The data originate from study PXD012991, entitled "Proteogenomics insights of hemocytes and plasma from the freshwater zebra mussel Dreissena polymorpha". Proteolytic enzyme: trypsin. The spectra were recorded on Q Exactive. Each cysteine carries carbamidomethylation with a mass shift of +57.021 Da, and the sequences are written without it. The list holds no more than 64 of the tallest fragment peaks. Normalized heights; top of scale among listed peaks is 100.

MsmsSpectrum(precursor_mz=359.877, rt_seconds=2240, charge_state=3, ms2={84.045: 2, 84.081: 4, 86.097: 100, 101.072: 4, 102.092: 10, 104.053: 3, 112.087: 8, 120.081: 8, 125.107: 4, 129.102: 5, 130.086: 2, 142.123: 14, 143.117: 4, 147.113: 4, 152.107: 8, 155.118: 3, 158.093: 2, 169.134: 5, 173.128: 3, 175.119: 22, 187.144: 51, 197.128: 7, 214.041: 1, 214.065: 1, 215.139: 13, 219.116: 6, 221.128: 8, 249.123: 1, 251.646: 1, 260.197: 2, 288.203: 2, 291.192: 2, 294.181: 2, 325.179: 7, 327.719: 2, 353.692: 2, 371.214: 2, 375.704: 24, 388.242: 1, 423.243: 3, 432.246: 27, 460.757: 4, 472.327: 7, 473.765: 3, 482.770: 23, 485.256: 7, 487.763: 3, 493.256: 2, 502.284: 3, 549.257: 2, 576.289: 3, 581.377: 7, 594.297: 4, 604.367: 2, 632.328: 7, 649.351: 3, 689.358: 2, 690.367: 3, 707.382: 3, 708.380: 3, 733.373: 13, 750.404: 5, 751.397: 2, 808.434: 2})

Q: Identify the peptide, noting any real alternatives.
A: LTITFNGRR
Est. probability: 0.99
Not ruled out: none

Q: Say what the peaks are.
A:
86.097  imm(L/I)
112.087  imm(R-NH3)
120.081  imm(F)
158.093  y1-NH3
175.119  y1
187.144  a2
197.128  b2-H2O
215.139  b2
221.128  TF-CO internal
249.123  TF internal
251.646  y4^2
325.179  y5^2
371.214  y3-NH3
375.704  y6^2
388.242  y3
423.243  y7-H2O^2
432.246  y7^2
473.765  y8-H2O^2
482.770  y8^2
485.256  y4-NH3
502.284  y4
632.328  y5-NH3
649.351  y5
733.373  y6-NH3
750.404  y6